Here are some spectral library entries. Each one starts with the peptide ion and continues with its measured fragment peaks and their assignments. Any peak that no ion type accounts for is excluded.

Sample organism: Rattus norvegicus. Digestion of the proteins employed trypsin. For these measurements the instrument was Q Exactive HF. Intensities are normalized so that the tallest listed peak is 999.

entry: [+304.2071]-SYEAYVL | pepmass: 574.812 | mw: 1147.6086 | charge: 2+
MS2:
136.0756 ... 752 = immonium Y; 231.1701 ... 82 = y2+; 235.1439 ... 35 = internal YV-CO; 263.1388 ... 12 = internal YV; 305.2142 ... 19 = intact tag; 392.2462 ... 68 = b1+; 527.3144 ... 17 = a2+; 555.3093 ... 107 = b2+
656.3569 ... 48 = a3+; 684.3519 ... 569 = b3+; 727.3942 ... 118 = a4+; 737.3782 ... 18 = b4-H2O+; 755.3887 ... 999 = b4+; 890.4570 ... 151 = a5+; 918.4516 ... 273 = b5+
END
Confidence: good, 95%

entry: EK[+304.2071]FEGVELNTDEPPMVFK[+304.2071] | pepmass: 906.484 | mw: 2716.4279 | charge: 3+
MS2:
120.0808 ... 65 = immonium F; 201.1056 ... 38 = internal PM-CO; 216.0979 ... 35 = internal NT; 229.1005 ... 51 = internal PM; 277.1170 ... 19 = internal FE; 286.1397 ... 19 = internal EGV; 305.2145 ... 47 = intact tag; 326.1536 ... 43 = internal PPM
328.1685 ... 31 = internal PMV; 334.1399 ... 22 = internal FEG; 425.2219 ... 53 = internal PPMV; 451.3201 ... 205 = y1+; 562.3521 ... 100 = b2+; 572.2900 ... 19 = internal PPMVF; 598.3886 ... 353 = y2+; 691.4084 ... 22 = b3-H2O+
697.4573 ... 179 = y3+; 709.4208 ... 62 = b3+; 828.4984 ... 88 = y4+; 838.4635 ... 97 = b4+; 867.4847 ... 56 = a5+; 877.4721 ... 47 = b5-H2O+; 895.4846 ... 95 = b5+; 925.5502 ... 329 = y5+
966.5588 ... 79 = a6+; 976.5445 ... 40 = b6-H2O+; 994.5538 ... 164 = b6+; 1022.6032 ... 999 = y6+; 1095.5975 ... 35 = a7+; 1105.5868 ... 53 = b7-H2O+; 1123.5959 ... 190 = b7+; 1133.6375 ... 37 = y7-H2O+
1151.6488 ... 20 = y7+; 1218.6707 ... 21 = b8-H2O+; 1236.6814 ... 89 = b8+; 1266.6740 ... 29 = y8+; 1350.7236 ... 51 = b9+; 1548.7825 ... 21 = b11-H2O+; 1566.7969 ... 51 = b11+; 1677.8240 ... 29 = b12-H2O+
1695.8407 ... 62 = b12+
END
Confidence: firm, 99%

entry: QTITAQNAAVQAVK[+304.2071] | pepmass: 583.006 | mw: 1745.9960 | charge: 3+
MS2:
143.1179 ... 97 = internal AV-CO; 171.1128 ... 36 = internal AV; 172.1080 ... 52 = internal AQ-CO; 186.0872 ... 45 = internal NA; 200.1029 ... 76 = internal AQ; 212.1030 ... 65 = b2-H2O+; 228.1343 ... 118 = internal VQ; 230.1135 ... 59 = b2+
243.1089 ... 48 = internal QN; 257.1244 ... 39 = internal NAA; 299.1713 ... 87 = internal AVQ; 305.2144 ... 53 = intact tag; 314.1460 ... 60 = internal AQN; 325.1869 ... 52 = b3-H2O+; 385.1828 ... 67 = internal AQNA; 426.2350 ... 49 = b4-H2O+
427.2185 ... 84 = b4-NH3+; 444.2445 ... 45 = b4+; 451.3199 ... 999 = y1+; 497.2722 ... 87 = b5-H2O+; 515.2819 ... 74 = b5+; 550.3883 ... 732 = y2+; 621.4254 ... 608 = y3+; 625.3306 ... 89 = b6-H2O+
643.3409 ... 227 = b6+; 731.4733 ... 199 = y4-H2O+; 732.4573 ... 229 = y4-NH3+; 739.3734 ... 102 = b7-H2O+; 740.3564 ... 116 = b7-NH3+; 749.4838 ... 284 = y4+; 757.3839 ... 487 = b7+; 810.4101 ... 105 = b8-H2O+
811.3950 ... 212 = b8-NH3+; 828.4208 ... 292 = b8+; 848.5521 ... 93 = y5+; 881.4439 ... 227 = b9-H2O+; 899.4576 ... 167 = b9+; 980.5137 ... 46 = b10-H2O+
END
Confidence: firm, 99%